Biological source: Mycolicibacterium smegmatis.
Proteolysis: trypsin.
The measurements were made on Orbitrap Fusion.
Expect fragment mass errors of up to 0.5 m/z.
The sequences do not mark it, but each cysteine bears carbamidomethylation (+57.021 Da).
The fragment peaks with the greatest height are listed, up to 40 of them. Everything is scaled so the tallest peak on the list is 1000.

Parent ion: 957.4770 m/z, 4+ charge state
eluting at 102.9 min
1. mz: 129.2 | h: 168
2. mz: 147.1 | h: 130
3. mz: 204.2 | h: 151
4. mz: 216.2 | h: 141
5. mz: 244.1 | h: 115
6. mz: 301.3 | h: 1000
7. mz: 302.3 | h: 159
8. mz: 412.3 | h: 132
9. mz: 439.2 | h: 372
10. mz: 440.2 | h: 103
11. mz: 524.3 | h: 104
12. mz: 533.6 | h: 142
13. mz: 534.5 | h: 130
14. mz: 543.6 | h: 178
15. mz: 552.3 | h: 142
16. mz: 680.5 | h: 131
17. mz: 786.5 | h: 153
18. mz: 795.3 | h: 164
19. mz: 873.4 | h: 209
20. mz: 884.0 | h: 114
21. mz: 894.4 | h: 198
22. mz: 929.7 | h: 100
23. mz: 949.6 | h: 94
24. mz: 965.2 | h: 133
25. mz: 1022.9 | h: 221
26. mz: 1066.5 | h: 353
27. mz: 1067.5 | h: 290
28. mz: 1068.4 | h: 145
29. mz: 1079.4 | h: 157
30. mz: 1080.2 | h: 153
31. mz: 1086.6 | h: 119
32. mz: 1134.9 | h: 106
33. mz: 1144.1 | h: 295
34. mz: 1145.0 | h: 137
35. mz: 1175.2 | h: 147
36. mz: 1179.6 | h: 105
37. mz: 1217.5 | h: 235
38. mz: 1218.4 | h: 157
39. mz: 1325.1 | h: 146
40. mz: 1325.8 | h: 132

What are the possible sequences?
{"WDHIQDVGDISQFELDAIKHFFVHYKDLEPGK": "98%"}

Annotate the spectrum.
y1-H2O (129.2) | y1 (147.1) | y2 (204.2) | y3 (301.3) | y4-H2O (412.3) | b3 (439.2) | b3 isotope (440.2) | a4 (524.3) | b4 (552.3) | b5 (680.5) | y7 (786.5) | b6 (795.3) | b7 (894.4) | y15^2+ (929.7) | y8 (949.6) | y16^2+ (965.2) | y17^2+ (1022.9) | b9 (1066.5) | b9 isotope (1067.5) | y18^2+ (1079.4) | y9 (1086.6) | y19^2+ (1144.1) | b10 (1179.6) | y20^2+ (1217.5) | y22^2+ (1325.1)

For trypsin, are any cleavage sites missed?
No cut occurred after K19 and K26, so the count is 2.